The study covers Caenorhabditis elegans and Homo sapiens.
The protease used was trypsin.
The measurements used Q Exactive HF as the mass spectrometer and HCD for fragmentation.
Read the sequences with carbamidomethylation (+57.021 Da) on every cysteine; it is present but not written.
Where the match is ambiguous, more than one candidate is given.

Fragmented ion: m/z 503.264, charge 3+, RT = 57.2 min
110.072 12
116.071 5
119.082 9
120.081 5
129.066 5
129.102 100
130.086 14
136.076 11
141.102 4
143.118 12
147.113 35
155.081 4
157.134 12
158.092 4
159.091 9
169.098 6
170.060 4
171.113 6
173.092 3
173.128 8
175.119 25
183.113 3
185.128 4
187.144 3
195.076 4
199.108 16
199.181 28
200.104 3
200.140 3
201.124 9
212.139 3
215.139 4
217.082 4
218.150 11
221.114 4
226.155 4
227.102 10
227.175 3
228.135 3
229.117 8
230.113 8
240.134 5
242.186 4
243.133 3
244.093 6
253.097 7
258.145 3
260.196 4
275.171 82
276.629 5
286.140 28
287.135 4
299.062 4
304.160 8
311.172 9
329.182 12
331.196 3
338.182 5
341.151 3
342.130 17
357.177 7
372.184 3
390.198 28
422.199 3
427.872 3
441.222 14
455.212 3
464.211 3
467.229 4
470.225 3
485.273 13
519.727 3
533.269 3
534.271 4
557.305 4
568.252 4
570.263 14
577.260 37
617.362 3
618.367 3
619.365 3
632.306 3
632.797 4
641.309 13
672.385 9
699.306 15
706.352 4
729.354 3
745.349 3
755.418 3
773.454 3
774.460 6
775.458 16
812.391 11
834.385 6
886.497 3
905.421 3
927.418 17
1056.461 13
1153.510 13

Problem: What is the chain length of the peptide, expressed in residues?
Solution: The peptide is 12 residues long.

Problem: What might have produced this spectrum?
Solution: LIKPEDLEEHER
P(correct): 99%

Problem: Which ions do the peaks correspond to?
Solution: y9++ at 577.26; a2 at 199.18; y1 at 175.12; int(PED) at 342.13; y7 at 927.42; y5 at 699.31; y4 at 570.26; y3 at 441.22; y9 at 1153.51; y10++ at 641.31; y8 at 1056.46; imm H at 110.07; b4-NH3++ at 218.15; y6 at 812.39; y2 at 304.16; y4-H2O++ at 276.63; y9-H2O++ at 568.25; y3++ at 221.11; y2-NH3 at 287.14; y10-NH3++ at 632.80; y1-NH3 at 158.09; y10+++ at 427.87; y8-H2O++ at 519.73; b2 at 227.18; int(PEDL) at 455.21; int(KPED) at 470.23; y7++ at 464.21; y5-H2O++ at 341.15; y10-H2O++ at 632.31